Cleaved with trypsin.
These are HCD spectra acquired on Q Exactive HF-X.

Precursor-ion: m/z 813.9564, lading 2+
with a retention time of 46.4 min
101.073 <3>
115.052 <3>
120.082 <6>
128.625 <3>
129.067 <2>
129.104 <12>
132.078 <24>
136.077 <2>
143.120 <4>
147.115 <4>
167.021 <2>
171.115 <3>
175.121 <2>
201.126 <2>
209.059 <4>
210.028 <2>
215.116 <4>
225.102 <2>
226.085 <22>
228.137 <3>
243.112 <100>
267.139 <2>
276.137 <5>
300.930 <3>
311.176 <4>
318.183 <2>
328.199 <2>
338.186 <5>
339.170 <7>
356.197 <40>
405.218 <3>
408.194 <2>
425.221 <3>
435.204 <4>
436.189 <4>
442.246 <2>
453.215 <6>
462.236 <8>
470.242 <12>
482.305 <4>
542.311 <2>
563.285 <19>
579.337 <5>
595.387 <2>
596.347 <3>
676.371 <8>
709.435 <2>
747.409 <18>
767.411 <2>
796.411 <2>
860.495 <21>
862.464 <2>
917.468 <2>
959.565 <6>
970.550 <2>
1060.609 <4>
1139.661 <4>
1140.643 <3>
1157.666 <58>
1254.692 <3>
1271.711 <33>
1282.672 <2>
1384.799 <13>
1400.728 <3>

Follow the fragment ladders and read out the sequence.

The precursor at m/z 813.9564 with charge 2+ has a neutral mass of 1625.898 Da.

Reading from the C-terminal end, the y series starts at water plus a proton (19.018):
y1 147.115: +128.097 = K
y3 318.183: +171.068 = possibly G + N
y4 405.218: +87.035 = S
y5 462.236: +57.018 = G
y6 563.285: +101.049 = T
y7 676.371: +113.086 = L/I
y8 747.409: +71.038 = A
y9 860.495: +113.086 = L/I
y10 959.565: +99.070 = V
y11 1060.609: +101.044 = T
y12 1157.666: +97.057 = P
y13 1271.711: +114.045 = N
y14 1384.799: +113.088 = L/I
Delta mass, final y ion to intact peptide (MH+): 242.11 = possibly N + Q

Start at 1.007 (a proton) and follow the b series from the N-terminus:
b2 243.112: +242.105 = possibly N + Q
b3 356.197: +113.085 = L/I
b4 470.242: +114.045 = N
b? 767.411: +297.169 = residues left unassigned

Putting the steps together: [242.105]LNPTVLALTGS[171.068]K. This is not a full sequence. Mass does not tell L from I, so L stands for either.

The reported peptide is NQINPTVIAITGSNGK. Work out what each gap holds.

NQ weighs 242.102, for the gap of 242.105.
NG weighs 171.064, for the gap of 171.068.
The whole peptide comes to 1625.874 Da, against 1625.898 measured.

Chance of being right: 99%
Peak labels: b2 = 243.11; y12 = 1157.67; b3 = 356.20; y13 = 1271.71; b2-17 = 226.09; y9 = 860.50; y6 = 563.29; y8 = 747.41; y14 = 1384.80; b4 = 470.24; y1-18 = 129.10; y7 = 676.37; y5 = 462.24; b3-17 = 339.17; y10 = 959.57; b4-17 = 453.22; y12^2+ = 579.34; b3-18 = 338.19; y11 = 1060.61; y12-18 = 1139.66; a2 = 215.12; internal PTVIA = 482.31; y1 = 147.12; internal IN = 228.14; y12-17 = 1140.64; y4 = 405.22; y13-17 = 1254.69; imm Q = 101.07; y3 = 318.18; b2-18 = 225.10; a3 = 328.20; internal TV = 201.13; a4 = 442.25; b7 = 767.41; internal PTVIAI = 595.39